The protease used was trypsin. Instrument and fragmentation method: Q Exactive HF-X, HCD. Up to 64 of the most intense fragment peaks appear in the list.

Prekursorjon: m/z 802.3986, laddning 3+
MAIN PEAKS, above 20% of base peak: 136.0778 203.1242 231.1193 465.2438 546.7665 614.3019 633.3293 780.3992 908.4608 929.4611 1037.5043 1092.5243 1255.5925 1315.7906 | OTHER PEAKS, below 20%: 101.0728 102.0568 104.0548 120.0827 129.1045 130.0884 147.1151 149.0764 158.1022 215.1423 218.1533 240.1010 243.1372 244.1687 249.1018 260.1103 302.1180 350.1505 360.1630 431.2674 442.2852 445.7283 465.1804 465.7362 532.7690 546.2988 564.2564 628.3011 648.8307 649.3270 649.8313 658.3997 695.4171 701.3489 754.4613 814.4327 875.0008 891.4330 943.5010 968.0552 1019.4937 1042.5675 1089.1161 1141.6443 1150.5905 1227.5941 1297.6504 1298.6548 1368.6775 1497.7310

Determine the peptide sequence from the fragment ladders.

The 3+ precursor ion, m/z 802.3986, has neutral mass 2404.174 Da.

y ions, from the C-terminus, starting at water plus a proton (19.018):
y1 147.1151: +128.0973 = K
y2 218.1533: +71.0382 = A
y4 431.2674: +213.1141 = maybe G + R, or N + V; order not shown
y5 546.2988: +115.0314 = D
y6 633.3293: +87.0305 = S
y7 780.3992: +147.0699 = F
y8 908.4608: +128.0616 = Q
y9 1037.5043: +129.0435 = E
y10 1150.5905: +113.0862 = L/I
From the final y ion to the whole peptide (MH+): 1254.59 = a stretch that the mass alone does not identify

Here is the b series, read from the N-terminus and starting from a proton (1.007):
b2 249.1018: +248.0945 = maybe M(+15.99) + T; order not shown
b3 350.1505: +101.0487 = T
b ion 701.3489: +351.1984 = a stretch that the mass alone does not identify
b ion 814.4327: +113.0838 = L/I
b ion 929.4611: +115.0284 = D
b ion 1092.5243: +163.0632 = Y
b ion 1255.5925: +163.0682 = Y
b ion 1368.6775: +113.0850 = L/I
b ion 1497.7310: +129.0535 = E

Combined: {248.0945}T{351.1984}LDYYLEQFSD{213.1141}AK. These steps give only the mass of each gap. L stands for leucine or isoleucine, which have the same mass.

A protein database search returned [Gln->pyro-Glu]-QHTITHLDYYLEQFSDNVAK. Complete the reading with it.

248.0945 = [Gln->pyro-Glu]-QH (calculated 248.091)
351.1984 = ITH (calculated 351.191)
213.1141 = NV (calculated 213.111)
The whole peptide comes to 2404.134 Da, against 2404.174 measured.

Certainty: very strong
Explained peaks:
147.1151 y1
218.1533 y2
431.2674 y4
546.2988 y5
633.3293 y6
780.3992 y7
908.4608 y8
1037.5043 y9
1150.5905 y10
249.1018 b2
350.1505 b3
701.3489 b6
814.4327 b7
929.4611 b8
1092.5243 b9
546.7665 b9^2
1255.5925 b10
628.3011 b10^2
1368.6775 b11
1497.7310 b12
129.1045 y1-H2O
130.0884 y1-NH3
891.4330 y8-NH3
445.7283 y8-H2O^2
1019.4937 y9-H2O
1227.5941 a10
215.1423 internal TI
243.1372 internal LE
101.0728 imm. Q
102.0568 imm. E
120.0827 imm. F
136.0778 imm. Y